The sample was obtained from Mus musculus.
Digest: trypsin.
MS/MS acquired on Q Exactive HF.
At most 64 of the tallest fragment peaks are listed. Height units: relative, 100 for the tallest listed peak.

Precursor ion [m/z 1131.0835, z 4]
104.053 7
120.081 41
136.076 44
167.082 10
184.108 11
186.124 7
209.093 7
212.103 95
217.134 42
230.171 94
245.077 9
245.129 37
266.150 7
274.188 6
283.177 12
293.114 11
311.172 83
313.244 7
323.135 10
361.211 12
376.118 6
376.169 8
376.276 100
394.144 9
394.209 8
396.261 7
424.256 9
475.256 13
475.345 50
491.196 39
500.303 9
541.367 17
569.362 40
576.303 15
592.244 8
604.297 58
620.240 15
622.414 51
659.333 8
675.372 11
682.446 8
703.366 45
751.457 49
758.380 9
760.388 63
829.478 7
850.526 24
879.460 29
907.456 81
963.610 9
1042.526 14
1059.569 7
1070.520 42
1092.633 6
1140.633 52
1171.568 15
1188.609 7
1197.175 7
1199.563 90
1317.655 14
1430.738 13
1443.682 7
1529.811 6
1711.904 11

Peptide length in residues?
Its length is 32 residues.

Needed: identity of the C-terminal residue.
Lysine, i.e. K.

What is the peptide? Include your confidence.
[TMT6plex]-MNEVGFYEPFMDEPNVIPNK[TMT6plex]PYTEEELVEFVK[TMT6plex] [very strong]

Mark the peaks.
Imm-M = 104.053, Imm-F = 120.081, Imm-Y = 136.076, internal-PN-CO = 184.108, internal-PN = 212.103, internal-PF-CO = 217.134, cleaved tag = 230.171, internal-DE = 245.077, internal-PF = 245.129, internal-YE = 293.114, internal-PNV = 311.172, b1 = 361.211, internal-MDE = 376.118, internal-PFM = 376.169, y1 = 376.276, internal-FMD = 394.144, internal-PNVI = 424.256, b2 = 475.256, y2 = 475.345, internal-PFMD = 491.196, internal-PNK[TMT6plex] = 569.362, a3 = 576.303, b3 = 604.297, internal-PFMDE = 620.240, y3 = 622.414, a4 = 675.372, internal-IPNK[TMT6plex] = 682.446, b4 = 703.366, y4 = 751.457, b5 = 760.388, internal-PNK[TMT6plex]PY = 829.478, y5 = 850.526, a6 = 879.460, b6 = 907.456, y6 = 963.610, a7 = 1042.526, b7 = 1070.520, y15^2 = 1140.633, a8 = 1171.568, y16^2 = 1197.175, b8 = 1199.563, b10 = 1443.682, y12 = 1711.904

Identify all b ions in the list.
b1, b2, b3, b4, b5, b6, b7, b8 and b10.

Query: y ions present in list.
y1, y2, y3, y4, y5, y6, y12, y15 and y16.

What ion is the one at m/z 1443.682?
The annotation at m/z 1443.682 is b10, which stands for the first 10 residues (MNEVGFYEPF), charge 1+.

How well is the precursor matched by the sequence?
Using the theoretical m/z of 1131.0768, one obtains an error of +5.9 ppm.